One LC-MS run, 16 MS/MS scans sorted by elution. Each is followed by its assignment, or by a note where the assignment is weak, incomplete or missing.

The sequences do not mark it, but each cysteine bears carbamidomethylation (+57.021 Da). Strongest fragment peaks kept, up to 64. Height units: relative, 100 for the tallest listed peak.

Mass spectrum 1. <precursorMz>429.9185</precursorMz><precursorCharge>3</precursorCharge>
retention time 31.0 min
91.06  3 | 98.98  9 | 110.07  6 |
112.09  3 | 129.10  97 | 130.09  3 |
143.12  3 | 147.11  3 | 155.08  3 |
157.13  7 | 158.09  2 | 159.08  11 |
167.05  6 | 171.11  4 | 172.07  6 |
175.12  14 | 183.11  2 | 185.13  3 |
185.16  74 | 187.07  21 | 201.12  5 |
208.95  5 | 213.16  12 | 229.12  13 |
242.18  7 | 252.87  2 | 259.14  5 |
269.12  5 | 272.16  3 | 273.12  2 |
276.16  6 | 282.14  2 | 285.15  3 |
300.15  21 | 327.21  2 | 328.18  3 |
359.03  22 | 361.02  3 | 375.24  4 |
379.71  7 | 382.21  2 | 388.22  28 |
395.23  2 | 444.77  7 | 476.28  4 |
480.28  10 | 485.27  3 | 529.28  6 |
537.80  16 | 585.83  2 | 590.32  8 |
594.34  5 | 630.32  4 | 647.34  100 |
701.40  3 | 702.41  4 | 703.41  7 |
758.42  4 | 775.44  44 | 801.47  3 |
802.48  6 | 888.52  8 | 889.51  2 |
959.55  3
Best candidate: VLDALKGNTVTR isolated at M+1 (confident, 99%)
Theoretical neutral mass: 1285.7354 Da
Cleavages seen: 11 of 11
Ion assignments: [(175.12, "y1"), (276.16, "y2"), (375.24, "y3"), (476.28, "y4"), (590.32, "y5"), (647.34, "y6"), (775.44, "y7"), (388.22, "y7^2"), (888.52, "y8"), (444.77, "y8^2"), (959.55, "y9"), (480.28, "y9^2"), (537.80, "y10^2"), (594.34, "y11^2"), (213.16, "b2"), (328.18, "b3"), (158.09, "y1-NH3"), (259.14, "y2-NH3"), (630.32, "y6-NH3"), (758.42, "y7-NH3"), (379.71, "y7-NH3^2"), (529.28, "y10-NH3^2"), (585.83, "y11-NH3^2"), (185.16, "a2"), (157.13, "internal AL-CO"), (159.08, "internal DA-CO"), (172.07, "internal GN"), (183.11, "internal TV-H2O"), (185.13, "internal AL"), (187.07, "internal DA"), (201.12, "internal TV"), (229.12, "internal LD"), (242.18, "internal LK"), (273.12, "internal GNT"), (300.15, "internal LDA"), (112.09, "Imm-R-NH3")]

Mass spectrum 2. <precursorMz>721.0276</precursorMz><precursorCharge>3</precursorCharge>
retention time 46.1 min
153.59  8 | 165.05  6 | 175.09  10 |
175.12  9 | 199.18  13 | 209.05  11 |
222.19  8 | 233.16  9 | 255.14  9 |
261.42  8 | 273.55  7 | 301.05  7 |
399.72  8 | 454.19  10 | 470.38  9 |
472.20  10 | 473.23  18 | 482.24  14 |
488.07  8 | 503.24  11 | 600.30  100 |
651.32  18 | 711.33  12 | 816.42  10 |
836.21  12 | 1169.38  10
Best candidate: LLHDHVTM(+15.99)LQNIEPPGSDK isolated at M+1 (probable, 90%)
Theoretical neutral mass: 2159.0681 Da
Cleavages seen: 5 of 18
Ion assignments: [(175.09, "y3^2"), (503.24, "y5"), (600.30, "y6"), (816.42, "b7"), (482.24, "b8^2"), (711.33, "y7-H2O"), (399.72, "b7-H2O^2"), (473.23, "b8-H2O^2"), (651.32, "b11-NH3^2"), (199.18, "a2"), (454.19, "internal PPGSD")]

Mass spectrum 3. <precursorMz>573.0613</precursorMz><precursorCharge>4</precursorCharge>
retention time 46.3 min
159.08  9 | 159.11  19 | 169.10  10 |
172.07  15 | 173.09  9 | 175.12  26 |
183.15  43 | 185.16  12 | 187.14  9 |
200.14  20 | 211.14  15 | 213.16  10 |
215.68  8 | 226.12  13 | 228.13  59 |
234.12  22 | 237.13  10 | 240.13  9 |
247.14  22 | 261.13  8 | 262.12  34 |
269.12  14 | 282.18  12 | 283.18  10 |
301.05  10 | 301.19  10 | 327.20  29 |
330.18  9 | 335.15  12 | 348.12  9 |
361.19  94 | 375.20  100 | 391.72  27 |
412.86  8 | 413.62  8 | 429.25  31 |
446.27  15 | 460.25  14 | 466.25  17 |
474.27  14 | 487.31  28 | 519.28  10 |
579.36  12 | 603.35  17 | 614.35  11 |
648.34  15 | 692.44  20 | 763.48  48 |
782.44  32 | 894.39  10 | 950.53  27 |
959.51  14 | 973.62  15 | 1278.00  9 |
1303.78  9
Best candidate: AGPLAEM(+15.99)LKEPGKPAPAALEGPK isolated at M+1 (possible, 55%) / AGPLAEMLKEP(+15.99)GKPAPAALEGPK isolated at M+1 (unlikely, 5%)
Ion assignments, taking the likeliest candidate: [(301.19, "y3"), (614.35, "y6"), (782.44, "y8"), (391.72, "y8^2"), (950.53, "y10"), (226.12, "b3"), (283.18, "y3-H2O")]

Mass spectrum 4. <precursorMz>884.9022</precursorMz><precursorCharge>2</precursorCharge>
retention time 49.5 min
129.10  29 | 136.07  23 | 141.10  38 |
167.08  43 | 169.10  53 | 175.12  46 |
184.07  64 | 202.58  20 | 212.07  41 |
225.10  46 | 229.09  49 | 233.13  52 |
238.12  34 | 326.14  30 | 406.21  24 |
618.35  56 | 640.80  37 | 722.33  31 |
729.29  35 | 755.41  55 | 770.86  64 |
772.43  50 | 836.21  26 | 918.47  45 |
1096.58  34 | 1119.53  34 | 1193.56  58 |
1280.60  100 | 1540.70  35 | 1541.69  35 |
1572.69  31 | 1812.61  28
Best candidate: NNPYSGW(+31.99)YHAATTVR (probable, 90%)
Theoretical neutral mass: 1767.7965 Da
Mass error: -3.8 ppm
Cleavages seen: 8 of 14
Ion assignments: [(175.12, "y1"), (618.35, "y6"), (755.41, "y7"), (918.47, "y8"), (1193.56, "y10"), (1280.60, "y11"), (640.80, "y11^2"), (722.33, "y12^2"), (1540.70, "y13"), (770.86, "y13^2"), (229.09, "b2"), (326.14, "b3"), (1119.53, "y9-NH3"), (212.07, "b2-NH3"), (136.07, "Imm-Y")]

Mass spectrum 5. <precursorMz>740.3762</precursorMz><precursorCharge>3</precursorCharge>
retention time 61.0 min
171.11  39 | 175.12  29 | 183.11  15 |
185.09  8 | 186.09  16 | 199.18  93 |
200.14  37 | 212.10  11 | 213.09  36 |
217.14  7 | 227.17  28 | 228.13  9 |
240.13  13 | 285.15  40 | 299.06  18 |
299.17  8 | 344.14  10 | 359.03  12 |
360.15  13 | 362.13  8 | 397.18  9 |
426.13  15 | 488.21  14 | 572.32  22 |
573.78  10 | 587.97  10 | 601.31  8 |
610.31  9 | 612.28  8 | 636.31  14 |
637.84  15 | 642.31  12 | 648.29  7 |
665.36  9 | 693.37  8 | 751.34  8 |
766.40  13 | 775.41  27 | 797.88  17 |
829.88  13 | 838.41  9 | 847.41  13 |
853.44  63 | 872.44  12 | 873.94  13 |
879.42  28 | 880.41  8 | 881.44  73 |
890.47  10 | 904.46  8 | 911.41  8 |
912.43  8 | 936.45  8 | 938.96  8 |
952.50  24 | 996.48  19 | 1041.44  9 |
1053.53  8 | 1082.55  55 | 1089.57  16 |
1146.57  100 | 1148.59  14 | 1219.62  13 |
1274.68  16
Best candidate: ILDDPDFQKGHVSTTFLER isolated at M+1 (confident, 99%)
Theoretical neutral mass: 2217.1066 Da
Cleavages seen: 12 of 18
Ion assignments: [(175.12, "y1"), (665.36, "y5"), (766.40, "y6"), (853.44, "y7"), (952.50, "y8"), (1089.57, "y9"), (1146.57, "y10"), (1274.68, "y11"), (637.84, "y11^2"), (775.41, "y13^2"), (881.44, "y15^2"), (938.96, "y16^2"), (996.48, "y17^2"), (227.17, "b2"), (693.37, "y12-NH3^2"), (872.44, "y15-H2O^2"), (199.18, "a2"), (185.09, "internal DP-CO"), (213.09, "internal DP"), (344.14, "internal LDD"), (360.15, "internal PDF"), (488.21, "internal PDFQ")]

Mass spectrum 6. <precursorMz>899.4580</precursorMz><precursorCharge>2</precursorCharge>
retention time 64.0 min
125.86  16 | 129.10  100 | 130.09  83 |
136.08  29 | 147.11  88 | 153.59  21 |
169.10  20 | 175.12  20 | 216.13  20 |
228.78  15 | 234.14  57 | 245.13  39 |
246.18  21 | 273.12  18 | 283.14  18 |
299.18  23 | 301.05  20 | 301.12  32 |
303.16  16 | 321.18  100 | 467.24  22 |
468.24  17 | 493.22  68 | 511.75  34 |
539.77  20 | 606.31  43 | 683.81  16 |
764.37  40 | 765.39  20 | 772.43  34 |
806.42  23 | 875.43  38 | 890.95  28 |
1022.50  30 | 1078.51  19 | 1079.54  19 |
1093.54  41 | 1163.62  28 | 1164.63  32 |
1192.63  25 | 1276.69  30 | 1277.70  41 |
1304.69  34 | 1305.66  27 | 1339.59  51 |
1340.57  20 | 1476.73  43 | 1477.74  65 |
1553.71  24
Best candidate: YFRPAEVQSLLGDSSK isolated at M+1 (confident, 99%)
Theoretical neutral mass: 1795.9105 Da
Cleavages seen: 9 of 15
Ion assignments: [(147.11, "y1"), (234.14, "y2"), (321.18, "y3"), (493.22, "y5"), (606.31, "y6"), (806.42, "y8"), (467.24, "b3"), (764.37, "b6"), (539.77, "b9^2"), (1304.69, "b11"), (1476.73, "b13"), (129.10, "y1-H2O"), (130.09, "y1-NH3"), (216.13, "y2-H2O"), (303.16, "y3-H2O"), (283.14, "a2"), (169.10, "internal PA"), (136.08, "Imm-Y"), (1477.74, "b13 13C")]

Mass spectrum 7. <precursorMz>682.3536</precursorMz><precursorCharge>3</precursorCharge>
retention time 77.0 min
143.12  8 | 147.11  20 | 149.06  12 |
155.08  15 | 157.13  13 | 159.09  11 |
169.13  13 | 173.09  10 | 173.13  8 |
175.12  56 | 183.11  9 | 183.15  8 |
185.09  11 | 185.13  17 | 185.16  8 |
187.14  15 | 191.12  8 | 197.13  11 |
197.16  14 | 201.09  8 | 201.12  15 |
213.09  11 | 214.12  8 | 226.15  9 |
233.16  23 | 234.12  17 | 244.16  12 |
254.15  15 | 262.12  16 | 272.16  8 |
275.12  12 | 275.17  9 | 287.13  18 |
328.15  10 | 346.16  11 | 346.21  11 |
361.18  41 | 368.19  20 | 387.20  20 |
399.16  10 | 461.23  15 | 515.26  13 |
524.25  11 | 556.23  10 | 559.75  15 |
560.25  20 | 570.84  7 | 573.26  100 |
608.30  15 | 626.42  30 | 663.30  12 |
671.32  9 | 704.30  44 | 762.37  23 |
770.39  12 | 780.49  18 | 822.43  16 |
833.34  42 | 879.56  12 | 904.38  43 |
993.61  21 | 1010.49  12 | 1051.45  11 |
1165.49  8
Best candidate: KILASLPGVNFAEMPDADR isolated at M+1 (confident, 99%)
Theoretical neutral mass: 2043.0459 Da
Cleavages seen: 10 of 18
Ion assignments: [(175.12, "y1"), (361.18, "y3"), (573.26, "y5"), (287.13, "y5^2"), (704.30, "y6"), (833.34, "y7"), (904.38, "y8"), (1051.45, "y9"), (1165.49, "y10"), (626.42, "b6"), (780.49, "b8"), (879.56, "b9"), (993.61, "b10"), (570.84, "b11^2"), (556.23, "y5-NH3"), (169.13, "b3-H2O^2"), (155.08, "internal PG"), (157.13, "internal LA-CO"), (173.09, "internal AE-CO"), (173.13, "internal SL-CO"), (183.11, "internal SL-H2O"), (185.09, "internal PD-CO"), (185.13, "internal LA"), (201.09, "internal AE"), (201.12, "internal SL"), (213.09, "internal PD"), (214.12, "internal VN"), (234.12, "internal NF-CO"), (254.15, "internal PGV"), (262.12, "internal NF"), (272.16, "internal LAS"), (368.19, "internal PGVN"), (515.26, "internal PGVNF")]

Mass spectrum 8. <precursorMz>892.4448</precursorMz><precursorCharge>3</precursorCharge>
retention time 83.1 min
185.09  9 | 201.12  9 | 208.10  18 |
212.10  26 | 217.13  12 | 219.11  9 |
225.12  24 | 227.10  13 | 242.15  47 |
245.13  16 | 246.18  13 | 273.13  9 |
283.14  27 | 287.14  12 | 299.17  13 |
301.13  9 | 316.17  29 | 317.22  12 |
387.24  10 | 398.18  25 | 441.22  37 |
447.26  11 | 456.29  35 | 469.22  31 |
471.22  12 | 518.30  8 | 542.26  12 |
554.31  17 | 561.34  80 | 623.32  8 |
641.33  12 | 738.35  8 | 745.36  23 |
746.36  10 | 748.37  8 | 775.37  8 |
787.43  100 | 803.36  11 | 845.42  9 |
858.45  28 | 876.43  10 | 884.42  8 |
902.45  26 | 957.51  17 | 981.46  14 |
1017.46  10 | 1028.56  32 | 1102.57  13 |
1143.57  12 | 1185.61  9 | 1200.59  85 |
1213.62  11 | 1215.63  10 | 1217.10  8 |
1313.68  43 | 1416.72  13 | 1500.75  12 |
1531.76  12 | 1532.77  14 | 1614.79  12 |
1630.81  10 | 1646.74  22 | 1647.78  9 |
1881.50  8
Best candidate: IQGTGTTTFHVN(+0.98)GGSISLDPEPFAVK isolated at M+1 (probable, 90%)
Theoretical neutral mass: 2673.3286 Da
Cleavages seen: 10 of 25
Ion assignments: [(246.18, "y2"), (317.22, "y3"), (561.34, "y5"), (787.43, "y7"), (1102.57, "y10"), (1416.72, "y14"), (1531.76, "y15"), (1630.81, "y16"), (1217.10, "y24^2"), (242.15, "b2"), (299.17, "b3"), (1143.57, "b11"), (447.26, "y4-NH3"), (225.12, "b2-NH3"), (316.17, "internal PFA"), (471.22, "internal PEPF"), (542.26, "internal PEPFA"), (1532.77, "y15 13C")]

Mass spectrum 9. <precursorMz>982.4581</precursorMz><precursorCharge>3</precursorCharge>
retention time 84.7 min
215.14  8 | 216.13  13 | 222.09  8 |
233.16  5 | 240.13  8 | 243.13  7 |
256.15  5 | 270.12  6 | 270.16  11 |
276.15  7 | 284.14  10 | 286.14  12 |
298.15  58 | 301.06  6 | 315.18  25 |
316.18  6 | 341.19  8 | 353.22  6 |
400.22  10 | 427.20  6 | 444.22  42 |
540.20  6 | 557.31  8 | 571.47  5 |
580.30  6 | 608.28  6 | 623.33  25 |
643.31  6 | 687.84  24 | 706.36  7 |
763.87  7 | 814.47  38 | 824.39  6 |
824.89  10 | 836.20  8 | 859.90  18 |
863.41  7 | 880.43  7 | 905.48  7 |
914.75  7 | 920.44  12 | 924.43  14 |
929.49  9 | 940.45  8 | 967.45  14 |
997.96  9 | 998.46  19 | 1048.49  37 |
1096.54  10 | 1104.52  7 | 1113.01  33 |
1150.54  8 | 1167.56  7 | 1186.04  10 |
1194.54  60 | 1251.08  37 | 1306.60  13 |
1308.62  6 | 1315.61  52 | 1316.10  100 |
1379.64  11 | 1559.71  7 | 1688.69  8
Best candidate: WKEIYETFEAGTDRCEDVANILER isolated at M+1 (confident, 99%)
Theoretical neutral mass: 2943.3709 Da
Cleavages seen: 12 of 23
Ion assignments: [(814.47, "y7"), (687.84, "y11^2"), (824.39, "y14^2"), (859.90, "y15^2"), (924.43, "y16^2"), (997.96, "y17^2"), (1048.49, "y18^2"), (1113.01, "y19^2"), (1194.54, "y20^2"), (1251.08, "y21^2"), (1315.61, "y22^2"), (1379.64, "y23^2"), (315.18, "b2"), (444.22, "b3"), (557.31, "b4"), (400.22, "y3-NH3"), (1306.60, "y22-H2O^2"), (298.15, "b2-NH3"), (427.20, "b3-NH3"), (215.14, "internal EI-CO"), (243.13, "internal EI"), (286.14, "internal DVA"), (824.89, "y14^2 13C"), (998.46, "y17^2 13C"), (1316.10, "y22^2 13C")]

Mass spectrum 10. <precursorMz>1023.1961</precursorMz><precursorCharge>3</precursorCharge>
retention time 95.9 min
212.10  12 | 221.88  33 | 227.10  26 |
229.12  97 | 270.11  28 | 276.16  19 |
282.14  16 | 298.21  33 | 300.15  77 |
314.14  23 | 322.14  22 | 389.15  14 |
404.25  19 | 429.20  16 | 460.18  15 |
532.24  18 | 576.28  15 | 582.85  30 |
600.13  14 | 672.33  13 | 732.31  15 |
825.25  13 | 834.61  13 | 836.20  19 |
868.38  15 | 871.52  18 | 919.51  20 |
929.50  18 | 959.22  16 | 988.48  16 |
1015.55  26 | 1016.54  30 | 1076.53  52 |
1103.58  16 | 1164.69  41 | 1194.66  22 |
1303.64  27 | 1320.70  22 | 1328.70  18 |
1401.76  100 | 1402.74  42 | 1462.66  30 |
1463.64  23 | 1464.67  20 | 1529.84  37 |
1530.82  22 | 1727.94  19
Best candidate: DLAESYALGANAYVVKPVEFHQFLSAVK isolated at M+1 (probable, 85%)
Theoretical neutral mass: 3065.5862 Da
Cleavages seen: 8 of 27
Ion assignments: [(404.25, "y4"), (929.50, "y8"), (1401.76, "y12"), (1529.84, "y13"), (1194.66, "y22^2"), (229.12, "b2"), (300.15, "b3"), (429.20, "b4"), (282.14, "b3-H2O"), (732.31, "b7-H2O"), (322.14, "internal SYA")]

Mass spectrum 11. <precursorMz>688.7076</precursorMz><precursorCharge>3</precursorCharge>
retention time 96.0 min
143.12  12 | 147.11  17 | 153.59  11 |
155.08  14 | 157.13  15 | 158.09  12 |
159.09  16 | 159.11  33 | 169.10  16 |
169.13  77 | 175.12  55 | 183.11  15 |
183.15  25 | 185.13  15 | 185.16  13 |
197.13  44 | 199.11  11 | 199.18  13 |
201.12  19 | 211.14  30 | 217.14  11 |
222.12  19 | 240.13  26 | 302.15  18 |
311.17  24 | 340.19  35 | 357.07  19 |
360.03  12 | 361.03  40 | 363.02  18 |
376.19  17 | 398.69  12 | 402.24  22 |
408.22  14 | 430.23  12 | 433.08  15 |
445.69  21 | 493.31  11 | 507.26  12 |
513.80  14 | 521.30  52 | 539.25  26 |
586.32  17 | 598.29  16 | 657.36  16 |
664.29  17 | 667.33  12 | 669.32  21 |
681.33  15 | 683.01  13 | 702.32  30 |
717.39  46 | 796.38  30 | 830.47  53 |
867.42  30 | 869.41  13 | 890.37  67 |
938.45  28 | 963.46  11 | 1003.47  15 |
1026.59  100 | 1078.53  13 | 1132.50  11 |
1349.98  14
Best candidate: APTPSAAAEAAVPVLSEVLNR isolated at M+1 (confident, 99%)
Theoretical neutral mass: 2062.1059 Da
Cleavages seen: 10 of 20
Ion assignments: [(175.12, "y1"), (402.24, "y3"), (717.39, "y6"), (830.47, "y7"), (1026.59, "y9"), (513.80, "y9^2"), (169.10, "b2"), (667.33, "b8"), (796.38, "b9"), (867.42, "b10"), (938.45, "b11"), (158.09, "y1-NH3")]

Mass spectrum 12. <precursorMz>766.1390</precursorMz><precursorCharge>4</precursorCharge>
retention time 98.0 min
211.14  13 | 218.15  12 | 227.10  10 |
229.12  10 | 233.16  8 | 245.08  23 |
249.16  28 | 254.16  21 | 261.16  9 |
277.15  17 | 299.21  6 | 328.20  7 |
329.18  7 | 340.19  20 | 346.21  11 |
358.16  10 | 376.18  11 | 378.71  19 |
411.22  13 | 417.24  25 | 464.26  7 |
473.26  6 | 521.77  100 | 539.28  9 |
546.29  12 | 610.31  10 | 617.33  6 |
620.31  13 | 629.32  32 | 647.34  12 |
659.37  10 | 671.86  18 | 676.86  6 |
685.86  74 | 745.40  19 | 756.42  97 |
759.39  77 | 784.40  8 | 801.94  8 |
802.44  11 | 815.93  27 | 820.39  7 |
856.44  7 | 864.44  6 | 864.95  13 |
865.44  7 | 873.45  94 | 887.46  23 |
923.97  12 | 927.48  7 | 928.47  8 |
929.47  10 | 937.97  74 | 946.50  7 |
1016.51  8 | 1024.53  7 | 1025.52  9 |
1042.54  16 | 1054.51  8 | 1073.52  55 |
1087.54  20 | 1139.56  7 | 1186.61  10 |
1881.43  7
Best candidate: RPGRFELAN(+0.98)GGTLFLDEIGEMPLEAQAK isolated at M+1 (probable, 90%)
Theoretical neutral mass: 3059.5386 Da
Cleavages seen: 18 of 27
Ion assignments: [(218.15, "y2"), (346.21, "y3"), (417.24, "y4"), (546.29, "y5"), (659.37, "y6"), (756.42, "y7"), (378.71, "y7^2"), (887.46, "y8"), (1016.51, "y9"), (1073.52, "y10"), (1186.61, "y11"), (254.16, "b2"), (464.26, "b8^2"), (1042.54, "b9"), (521.77, "b9^2"), (629.32, "b12^2"), (685.86, "b13^2"), (759.39, "b14^2"), (815.93, "b15^2"), (873.45, "b16^2"), (937.97, "b17^2"), (1087.54, "b20^2"), (328.20, "y3-H2O"), (329.18, "y3-NH3"), (1024.53, "b9-H2O"), (1025.52, "b9-NH3"), (1139.56, "b11-NH3"), (620.31, "b12-H2O^2"), (676.86, "b13-H2O^2"), (864.44, "b16-H2O^2"), (211.14, "internal PL"), (229.12, "internal LD"), (233.16, "internal LF-CO"), (245.08, "internal DE"), (261.16, "internal LF"), (340.19, "internal PLE"), (358.16, "internal LDE"), (376.18, "internal FLD"), (411.22, "internal PLEA"), (539.28, "internal PLEAQ"), (610.31, "internal PLEAQA"), (864.95, "b16-H2O^2 13C")]

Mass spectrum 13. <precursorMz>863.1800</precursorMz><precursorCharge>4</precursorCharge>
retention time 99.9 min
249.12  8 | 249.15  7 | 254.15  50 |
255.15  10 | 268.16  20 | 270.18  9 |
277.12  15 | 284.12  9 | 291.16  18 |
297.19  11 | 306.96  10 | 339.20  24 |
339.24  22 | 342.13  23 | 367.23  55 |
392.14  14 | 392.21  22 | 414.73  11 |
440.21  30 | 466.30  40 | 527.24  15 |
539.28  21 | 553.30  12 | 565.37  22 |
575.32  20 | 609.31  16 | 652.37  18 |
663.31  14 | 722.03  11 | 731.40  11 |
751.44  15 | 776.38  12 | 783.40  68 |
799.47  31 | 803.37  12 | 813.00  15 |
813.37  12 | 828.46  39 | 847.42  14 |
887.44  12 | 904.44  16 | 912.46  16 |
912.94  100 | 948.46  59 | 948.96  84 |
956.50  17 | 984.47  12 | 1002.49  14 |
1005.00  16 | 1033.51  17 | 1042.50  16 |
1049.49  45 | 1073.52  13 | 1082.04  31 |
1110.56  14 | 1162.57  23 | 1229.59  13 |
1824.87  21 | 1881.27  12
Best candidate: GEPGVIVVFEDSGPGIAPEDLAHIHEPFFTSGK isolated at M+1 (confident, 99%)
Theoretical neutral mass: 3447.6987 Da
Cleavages seen: 18 of 32
Ion assignments: [(291.16, "y3"), (392.21, "y4"), (539.28, "y5"), (783.40, "y7"), (912.46, "y8"), (1049.49, "y9"), (1162.57, "y10"), (1824.87, "y16"), (912.94, "y16^2"), (948.46, "y17^2"), (1005.00, "y18^2"), (1033.51, "y19^2"), (1082.04, "y20^2"), (1110.56, "y21^2"), (284.12, "b3"), (440.21, "b5"), (553.30, "b6"), (652.37, "b7"), (751.44, "b8"), (1229.59, "b12"), (904.44, "y16-NH3^2"), (1073.52, "y20-NH3^2"), (249.12, "internal FT"), (254.15, "internal PGV"), (268.16, "internal PGI"), (270.18, "internal GVI"), (277.12, "internal FE"), (339.20, "internal PGIA"), (342.13, "internal PED"), (367.23, "internal PGVI"), (392.14, "internal FED"), (466.30, "internal PGVIV"), (565.37, "internal PGVIVV"), (663.31, "internal PEDLAH"), (948.96, "y17^2 13C")]

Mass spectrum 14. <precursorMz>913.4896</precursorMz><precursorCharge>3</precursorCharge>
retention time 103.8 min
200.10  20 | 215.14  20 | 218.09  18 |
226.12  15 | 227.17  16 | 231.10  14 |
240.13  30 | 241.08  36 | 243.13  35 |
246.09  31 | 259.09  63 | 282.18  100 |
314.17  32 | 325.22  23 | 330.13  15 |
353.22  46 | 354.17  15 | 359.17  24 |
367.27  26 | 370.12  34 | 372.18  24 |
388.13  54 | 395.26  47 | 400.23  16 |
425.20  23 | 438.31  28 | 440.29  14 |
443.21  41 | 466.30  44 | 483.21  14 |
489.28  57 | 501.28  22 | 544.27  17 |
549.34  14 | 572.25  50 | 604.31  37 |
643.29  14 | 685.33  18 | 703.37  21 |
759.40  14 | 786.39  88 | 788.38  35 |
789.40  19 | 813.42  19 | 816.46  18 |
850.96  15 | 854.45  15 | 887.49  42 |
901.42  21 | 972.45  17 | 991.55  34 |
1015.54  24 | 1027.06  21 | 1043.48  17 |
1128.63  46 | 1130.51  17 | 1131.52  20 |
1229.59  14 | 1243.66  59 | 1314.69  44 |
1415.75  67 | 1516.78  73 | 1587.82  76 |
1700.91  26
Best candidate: ALEEEIAPALLATTADLQALVDAKDR isolated at M+1 (confident, 99%)
Theoretical neutral mass: 2736.4545 Da
Cleavages seen: 18 of 25
Ion assignments: [(489.28, "y4"), (604.31, "y5"), (703.37, "y6"), (816.46, "y7"), (887.49, "y8"), (1015.54, "y9"), (1128.63, "y10"), (1243.66, "y11"), (1314.69, "y12"), (1415.75, "y13"), (1516.78, "y14"), (1587.82, "y15"), (1700.91, "y16"), (850.96, "y16^2"), (991.55, "y19^2"), (1027.06, "y20^2"), (314.17, "b3"), (443.21, "b4"), (572.25, "b5"), (685.33, "b6"), (400.23, "y3-H2O"), (425.20, "b4-H2O"), (200.10, "internal QA"), (215.14, "internal LE-CO"), (227.17, "internal LL"), (231.10, "internal EE-CO"), (240.13, "internal APA"), (241.08, "internal EE-H2O"), (243.13, "internal LE"), (259.09, "internal EE"), (282.18, "internal IAP"), (353.22, "internal IAPA"), (354.17, "internal LEE-H2O"), (370.12, "internal EEE-H2O"), (372.18, "internal LEE"), (388.13, "internal EEE"), (395.26, "internal PALL"), (466.30, "internal PALLA")]

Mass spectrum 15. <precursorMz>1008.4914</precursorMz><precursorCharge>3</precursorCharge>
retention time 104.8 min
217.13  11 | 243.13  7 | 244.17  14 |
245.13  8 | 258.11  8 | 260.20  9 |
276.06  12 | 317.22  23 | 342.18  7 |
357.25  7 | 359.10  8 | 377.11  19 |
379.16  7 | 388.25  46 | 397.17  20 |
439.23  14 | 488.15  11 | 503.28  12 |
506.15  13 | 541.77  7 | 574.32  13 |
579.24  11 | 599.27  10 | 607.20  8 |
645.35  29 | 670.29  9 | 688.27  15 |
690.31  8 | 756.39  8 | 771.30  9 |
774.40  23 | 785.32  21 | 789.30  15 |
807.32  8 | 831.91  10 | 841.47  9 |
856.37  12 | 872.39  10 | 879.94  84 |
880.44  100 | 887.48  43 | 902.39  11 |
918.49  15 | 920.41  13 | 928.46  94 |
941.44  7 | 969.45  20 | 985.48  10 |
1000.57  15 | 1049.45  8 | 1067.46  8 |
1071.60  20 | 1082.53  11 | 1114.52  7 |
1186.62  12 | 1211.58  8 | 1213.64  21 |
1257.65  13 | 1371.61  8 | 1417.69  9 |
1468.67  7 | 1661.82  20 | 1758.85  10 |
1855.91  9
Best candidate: TECDTSLIFVPPPFCADAILEAADAGIK isolated at M+2 (confident, 99%)
Theoretical neutral mass: 3020.4511 Da
Cleavages seen: 21 of 27
Ion assignments: [(260.20, "y2"), (317.22, "y3"), (388.25, "y4"), (503.28, "y5"), (574.32, "y6"), (645.35, "y7"), (774.40, "y8"), (887.48, "y9"), (1000.57, "y10"), (1071.60, "y11"), (1186.62, "y12"), (1257.65, "y13"), (1417.69, "y14"), (1661.82, "y16"), (1758.85, "y17"), (879.94, "y17^2"), (1855.91, "y18"), (928.46, "y18^2"), (506.15, "b4"), (607.20, "b5"), (807.32, "b7"), (920.41, "b8"), (1067.46, "b9"), (756.39, "y8-H2O"), (488.15, "b4-H2O"), (789.30, "b7-H2O"), (902.39, "b8-H2O"), (1049.45, "b9-H2O"), (217.13, "internal PF-CO"), (243.13, "internal LE"), (245.13, "internal PF"), (258.11, "internal ADA"), (276.06, "internal CD"), (342.18, "internal PPF"), (359.10, "internal CDT-H2O"), (377.11, "internal CDT"), (439.23, "internal PPPF"), (880.44, "y17^2 13C")]

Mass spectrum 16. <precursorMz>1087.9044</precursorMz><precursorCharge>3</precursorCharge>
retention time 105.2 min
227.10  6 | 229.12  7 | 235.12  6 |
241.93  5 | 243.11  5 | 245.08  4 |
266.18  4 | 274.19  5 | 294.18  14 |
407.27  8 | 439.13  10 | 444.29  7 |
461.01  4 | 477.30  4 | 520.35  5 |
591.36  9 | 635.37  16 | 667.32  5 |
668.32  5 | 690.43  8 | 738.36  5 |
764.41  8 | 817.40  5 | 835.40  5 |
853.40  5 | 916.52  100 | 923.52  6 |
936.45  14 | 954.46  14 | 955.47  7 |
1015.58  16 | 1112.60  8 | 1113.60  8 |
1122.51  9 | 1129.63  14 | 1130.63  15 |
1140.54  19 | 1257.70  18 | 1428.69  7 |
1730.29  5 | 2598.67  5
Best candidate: ADPHGFLDSVTPPVILDEVQNVPEVFGLVR isolated at M+2 (probable, 90%)
Theoretical neutral mass: 3258.6925 Da
Cleavages seen: 11 of 29
Ion assignments: [(274.19, "y2"), (444.29, "y4"), (591.36, "y5"), (690.43, "y6"), (916.52, "y8"), (1015.58, "y9"), (1129.63, "y10"), (1257.70, "y11"), (738.36, "b7"), (853.40, "b8"), (1140.54, "b11"), (1112.60, "y10-NH3"), (1122.51, "b11-H2O"), (1428.69, "b27-NH3^2"), (227.10, "internal PE"), (229.12, "internal LD"), (243.11, "internal QN"), (245.08, "internal DE"), (294.18, "internal PPV"), (407.27, "internal PPVI"), (520.35, "internal PPVIL"), (635.37, "internal PPVILD"), (667.32, "internal PHGFLD"), (1113.60, "y10-NH3 13C"), (1130.63, "y10 13C")]

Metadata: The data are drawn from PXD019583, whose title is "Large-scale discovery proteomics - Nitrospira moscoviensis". The sample under study is from Nitrospira moscoviensis. Peptides were produced with trypsin as the protease. For these measurements the instrument was Q Exactive.